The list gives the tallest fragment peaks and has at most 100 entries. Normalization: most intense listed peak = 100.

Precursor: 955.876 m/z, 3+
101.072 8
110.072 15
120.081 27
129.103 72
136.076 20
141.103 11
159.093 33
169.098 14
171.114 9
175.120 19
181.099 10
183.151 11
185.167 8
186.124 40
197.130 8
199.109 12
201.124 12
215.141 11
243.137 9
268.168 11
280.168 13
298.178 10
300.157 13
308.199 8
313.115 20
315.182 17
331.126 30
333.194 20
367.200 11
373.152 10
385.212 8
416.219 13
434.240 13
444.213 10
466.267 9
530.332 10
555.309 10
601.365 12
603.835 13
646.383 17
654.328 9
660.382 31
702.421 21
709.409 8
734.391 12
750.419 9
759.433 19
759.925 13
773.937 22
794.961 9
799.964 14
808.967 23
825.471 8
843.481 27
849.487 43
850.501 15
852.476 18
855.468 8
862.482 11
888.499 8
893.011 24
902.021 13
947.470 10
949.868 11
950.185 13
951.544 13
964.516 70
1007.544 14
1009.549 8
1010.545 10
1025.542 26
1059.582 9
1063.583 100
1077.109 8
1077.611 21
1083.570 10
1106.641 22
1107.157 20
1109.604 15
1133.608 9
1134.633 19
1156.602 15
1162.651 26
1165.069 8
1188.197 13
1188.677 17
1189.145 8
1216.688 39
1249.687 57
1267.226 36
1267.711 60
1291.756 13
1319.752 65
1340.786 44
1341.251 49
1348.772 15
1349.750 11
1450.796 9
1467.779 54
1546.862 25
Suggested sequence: GKFTGYSLRVPIPTVSVVDFTAILER
Certainty: 0.99
Chemical formula: C133H213N33O37
Share of listed intensity explained: 58%
Bonds covered: 18 of 25
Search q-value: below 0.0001
Protein: Glyceraldehyde-3-phosphate dehydrogenase (gap-1, Q72EL3)
Taxon: Nitratidesulfovibrio vulgaris
Neutral mass: 2864.606 Da
Interpreted peaks:
- imm(F), 120.08
- imm(Y), 136.08
- b2-NH3+, 169.10
- int PT-CO, 171.11
- y1+, 175.12
- int PT-H2O, 181.10
- b2+, 186.12
- int VP, 197.13
- int PT, 199.11
- int SL, 201.12
- int LE-CO, 215.14
- int LE, 243.14
- int PTV-H2O, 280.17
- int PTV, 298.18
- int PIP, 308.20
- b3-H2O+, 315.18
- b3+, 333.19
- int PTVS, 385.21
- b4+, 434.24
- y4+, 530.33
- b10++, 555.31
- y5+, 601.37
- b11++, 603.84
- b6+, 654.33
- b12++, 660.38
- y6+, 702.42
- b14-H2O++, 750.42
- b14++, 759.43
- y14++, 773.94
- b15-H2O++, 799.96
- b15++, 808.97
- b16-H2O++, 843.48
- y7+, 849.49
- b16++, 852.48
- b17-H2O++, 893.01
- b17++, 902.02
- precursor-H2O+++, 949.87
- precursor-NH3+++, 950.19
- b18++, 951.54
- y8+, 964.52
- b9+, 1010.55
- y9+, 1063.58
- y20++, 1106.64
- b10+, 1109.60
- y10+, 1162.65
- b11-H2O+, 1188.68
- y22++, 1216.69
- y11+, 1249.69
- y23++, 1267.23
- a12+, 1291.76
- b12+, 1319.75
- y12+, 1348.77
- y14+, 1546.86

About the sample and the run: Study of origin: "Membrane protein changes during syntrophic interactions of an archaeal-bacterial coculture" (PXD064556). Species listed for the study: Nitratidesulfovibrio vulgaris str. Hildenborough and Methanococcus maripaludis S2. The protease here was trypsin. Setup: Orbitrap Exploris 480, HCD.